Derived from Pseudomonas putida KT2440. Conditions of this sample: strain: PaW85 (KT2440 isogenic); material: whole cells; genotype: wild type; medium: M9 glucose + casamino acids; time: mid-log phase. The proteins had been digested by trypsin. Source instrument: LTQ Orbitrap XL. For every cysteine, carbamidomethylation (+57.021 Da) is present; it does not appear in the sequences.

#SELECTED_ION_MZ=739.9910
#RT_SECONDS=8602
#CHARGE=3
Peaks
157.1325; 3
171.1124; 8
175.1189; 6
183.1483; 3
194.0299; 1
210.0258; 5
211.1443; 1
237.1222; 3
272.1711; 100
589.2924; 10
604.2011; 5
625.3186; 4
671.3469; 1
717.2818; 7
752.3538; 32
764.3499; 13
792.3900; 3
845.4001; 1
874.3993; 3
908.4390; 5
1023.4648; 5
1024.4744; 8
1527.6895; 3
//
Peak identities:
  175.12 y1
  272.17 y2
  589.29 y5
  752.35 y6
  908.44 y8
  1023.46 y9
  604.20 b5
  717.28 b6
Sequences that fit:
- ADECQIYTDVDGVYTTDPR [strong]
Mods: only the fixed ones
Chemical formula: C93H140N24O37S
Cleavages seen: 8 of 18
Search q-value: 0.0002
Source protein: Aspartate kinase (PP_4473, Q88EI9)
Neutral mass: 2216.951 Da
Order taken from the database: A1-Q5, Y7-V10, G12-V13, T15-D17